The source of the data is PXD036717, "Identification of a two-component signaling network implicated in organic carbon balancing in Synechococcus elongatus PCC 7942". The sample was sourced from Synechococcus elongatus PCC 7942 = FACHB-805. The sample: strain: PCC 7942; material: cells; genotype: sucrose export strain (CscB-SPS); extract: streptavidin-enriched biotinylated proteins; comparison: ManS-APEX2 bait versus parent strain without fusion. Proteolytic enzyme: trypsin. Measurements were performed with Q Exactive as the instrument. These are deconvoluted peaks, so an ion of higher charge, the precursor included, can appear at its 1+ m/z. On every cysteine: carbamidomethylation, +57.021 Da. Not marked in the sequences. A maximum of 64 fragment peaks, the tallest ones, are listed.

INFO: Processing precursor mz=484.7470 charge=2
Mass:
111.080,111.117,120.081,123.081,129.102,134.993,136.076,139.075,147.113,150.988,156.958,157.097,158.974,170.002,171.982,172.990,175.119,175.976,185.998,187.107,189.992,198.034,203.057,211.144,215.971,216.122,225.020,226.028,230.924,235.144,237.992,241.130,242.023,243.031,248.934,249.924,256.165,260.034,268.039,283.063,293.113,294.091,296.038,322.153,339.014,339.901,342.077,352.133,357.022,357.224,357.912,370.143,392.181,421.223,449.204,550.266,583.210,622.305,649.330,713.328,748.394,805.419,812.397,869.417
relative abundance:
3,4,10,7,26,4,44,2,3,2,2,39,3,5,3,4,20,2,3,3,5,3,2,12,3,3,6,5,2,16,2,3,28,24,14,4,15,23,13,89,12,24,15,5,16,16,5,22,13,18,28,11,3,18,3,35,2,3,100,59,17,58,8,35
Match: VGVYEVM[Oxidation]R - near certain, 99%
Elemental formula: C42H69N11O13S; Explained intensity: 51%; Cleavages seen: 7 of 7
Ions assigned:
129.102,a(2)
136.076,immonium Y
157.097,b(2)
175.119,y(1)
256.165,b(3)
322.153,y(2)
357.224,y(3)-CH4SO
392.181,int VYE
421.223,y(3)
449.204,int GVYE
550.266,y(4)
649.330,y(5)-CH4SO
713.328,y(5)
748.394,y(6)-CH4SO
805.419,y(7)-CH4SO
812.397,y(6)
869.417,y(7)